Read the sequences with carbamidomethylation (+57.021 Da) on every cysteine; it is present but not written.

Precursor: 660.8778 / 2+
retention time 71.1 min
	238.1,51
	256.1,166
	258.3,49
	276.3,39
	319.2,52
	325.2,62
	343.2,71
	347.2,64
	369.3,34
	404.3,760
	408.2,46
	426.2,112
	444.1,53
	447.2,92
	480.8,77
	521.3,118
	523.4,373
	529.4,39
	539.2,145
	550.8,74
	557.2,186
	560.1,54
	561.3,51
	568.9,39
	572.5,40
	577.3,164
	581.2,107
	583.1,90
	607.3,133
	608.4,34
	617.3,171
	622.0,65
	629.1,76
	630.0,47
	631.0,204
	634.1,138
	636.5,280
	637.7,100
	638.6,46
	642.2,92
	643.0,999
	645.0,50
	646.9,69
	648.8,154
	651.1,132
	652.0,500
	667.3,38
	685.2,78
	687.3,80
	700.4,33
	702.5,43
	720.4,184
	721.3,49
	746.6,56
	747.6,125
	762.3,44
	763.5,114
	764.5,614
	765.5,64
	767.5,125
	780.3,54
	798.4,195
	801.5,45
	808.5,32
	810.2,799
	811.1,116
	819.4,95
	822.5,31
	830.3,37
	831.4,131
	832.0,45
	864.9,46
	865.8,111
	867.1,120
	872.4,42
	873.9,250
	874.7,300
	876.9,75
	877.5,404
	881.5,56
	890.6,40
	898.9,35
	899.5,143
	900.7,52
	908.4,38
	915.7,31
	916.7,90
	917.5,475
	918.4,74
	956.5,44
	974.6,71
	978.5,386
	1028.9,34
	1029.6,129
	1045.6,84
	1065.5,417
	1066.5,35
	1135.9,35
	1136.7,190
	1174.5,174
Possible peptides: {"SPASTIQILGAEK(+6)": 0.99}
Elemental formula: C51[13C]6H99N15O20; Calculated monoisotopic mass: 1319.7392 Da; Precursor error: +1.4 ppm; Intensity explained: 34%; Bonds covered: 8 of 12; Protein match: Nucleolar protein 58 (NOP58, Q12499); Measured neutral mass: 1319.741 Da; Order not fixed by the main ion series: L9-K13
Fragment assignments:
238.1 → b3-18
256.1 → b3
325.2 → b4-18
343.2 → b4
426.2 → b5-18
444.1 → b5
523.4 → y5
539.2 → b6-18
557.2 → b6
617.3 → y12(2+)
636.5 → y6
652.0 → parent-18(2+)
667.3 → b7-18
685.2 → b7
746.6 → y7-18
764.5 → y7
765.5 → y7+i
798.4 → b8
877.5 → y8
978.5 → y9
1065.5 → y10
1066.5 → y10+i
1136.7 → y11

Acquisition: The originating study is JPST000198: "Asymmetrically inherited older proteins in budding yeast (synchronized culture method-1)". Sample from Saccharomyces cerevisiae. Experimental condition: material: daughter cells; treatment: alpha-factor synchronization; time: one cell cycle after G1 release; fraction: fraction 11. The peptides result from digestion with trypsin. Instrument: LTQ Orbitrap. Fragment tolerance: 0.5 m/z.